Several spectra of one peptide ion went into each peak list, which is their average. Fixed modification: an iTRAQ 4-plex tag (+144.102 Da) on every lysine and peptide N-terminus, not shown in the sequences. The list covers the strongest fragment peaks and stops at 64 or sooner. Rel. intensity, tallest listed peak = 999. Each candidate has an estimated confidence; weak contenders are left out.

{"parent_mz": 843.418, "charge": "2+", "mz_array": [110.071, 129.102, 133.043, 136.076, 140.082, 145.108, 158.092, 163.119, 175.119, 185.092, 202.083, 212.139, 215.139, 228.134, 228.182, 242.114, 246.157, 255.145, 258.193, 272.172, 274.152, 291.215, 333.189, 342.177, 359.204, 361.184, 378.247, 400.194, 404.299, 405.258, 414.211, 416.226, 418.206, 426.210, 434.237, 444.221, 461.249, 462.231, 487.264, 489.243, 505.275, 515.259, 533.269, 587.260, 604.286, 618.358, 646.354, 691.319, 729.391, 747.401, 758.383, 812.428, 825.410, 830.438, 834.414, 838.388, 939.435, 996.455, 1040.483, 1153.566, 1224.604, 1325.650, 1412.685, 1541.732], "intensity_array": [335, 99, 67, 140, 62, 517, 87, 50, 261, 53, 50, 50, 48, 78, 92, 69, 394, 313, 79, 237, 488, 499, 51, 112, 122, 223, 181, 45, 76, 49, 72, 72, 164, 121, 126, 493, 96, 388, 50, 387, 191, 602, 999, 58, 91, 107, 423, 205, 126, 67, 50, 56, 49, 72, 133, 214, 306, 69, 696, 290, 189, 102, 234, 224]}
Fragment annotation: y1 at 175.119 | y2 at 272.172 | y3 at 359.204 | y5 at 604.286 | y6 at 691.319 | y7 at 838.388 | y8 at 939.435 | y9 at 1040.483 | y10 at 1153.566 | y11 at 1224.604 | y12 at 1325.650 | y13 at 1412.685 | b1 at 274.152 | b2 at 361.184 | b3 at 462.231 | b4 at 533.269 | b5 at 646.354 | b6 at 747.401 | y1-NH3 at 158.092 | y2-NH3 at 255.145 | y3-NH3 at 342.177 | y5-NH3 at 587.260 | b3-H2O at 444.221 | b4-H2O at 515.259 | b6-H2O at 729.391 | b7-H2O at 830.438 | a1 at 246.157 | a2 at 333.189 | a3 at 434.237 | a4 at 505.275 | a5 at 618.358 | parent-H2O++ at 834.414 | internal SP at 185.092 | internal SN at 202.083 | internal IT at 215.139 | cleaved tag at 145.108
Best hit: ESTAITTFSNMSPR (confidence 99%)
Modifications: only the fixed ones
Molecular formula: C68[13C]3H116N19[15N]O25S
Calculated monoisotopic mass: 1684.8212 Da
Explained intensity: 73%
Cleavages seen: 12 of 13
Organism: Plasmodium falciparum
Stretches of unproven order: N10-M11

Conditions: The sample comes from Plasmodium falciparum. Fragmentation method: HCD.